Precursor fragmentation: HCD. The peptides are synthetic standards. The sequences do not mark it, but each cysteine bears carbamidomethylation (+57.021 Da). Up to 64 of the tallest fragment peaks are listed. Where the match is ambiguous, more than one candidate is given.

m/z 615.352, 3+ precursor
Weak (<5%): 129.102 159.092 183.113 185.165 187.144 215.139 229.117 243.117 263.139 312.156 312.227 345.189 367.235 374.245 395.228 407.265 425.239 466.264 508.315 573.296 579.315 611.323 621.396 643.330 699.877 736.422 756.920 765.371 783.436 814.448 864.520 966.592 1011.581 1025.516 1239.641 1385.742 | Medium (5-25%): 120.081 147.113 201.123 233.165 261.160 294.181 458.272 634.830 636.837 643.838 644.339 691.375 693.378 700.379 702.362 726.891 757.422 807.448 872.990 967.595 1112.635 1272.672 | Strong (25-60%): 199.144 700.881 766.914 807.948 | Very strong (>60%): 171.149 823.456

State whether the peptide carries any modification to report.
No modification to report.

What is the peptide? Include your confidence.
1) VVLFLCTFKDITLFK (confidence 99%)

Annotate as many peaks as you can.
120.081 imm F, 129.102 y1-H2O, 147.113 y1, 171.149 a2, 187.144 int(IT-CO), 199.144 b2, 201.123 int(DI-CO), 215.139 int(IT), 229.117 int(DI), 233.165 int(LF-CO), 261.160 int(LF), 294.181 y2, 312.227 b3, 374.245 int(LFL), 407.265 y3, 508.315 y4, 621.396 y5, 636.837 y10++, 693.378 y11++, 736.422 y6, 766.914 y12++, 814.448 y13-H2O++, 823.456 y13++, 864.520 y7, 872.990 y14++, 1011.581 y8, 1112.635 y9, 1272.672 y10, 1385.742 y11

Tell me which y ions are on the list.
y1, y2, y3, y4, y5, y6, y7, y8, y9, y10, y11, y12, y13 and y14.

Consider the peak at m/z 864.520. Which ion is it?
m/z 864.520 is identified as y7, representing the last 7 residues (KDITLFK), charge 1+.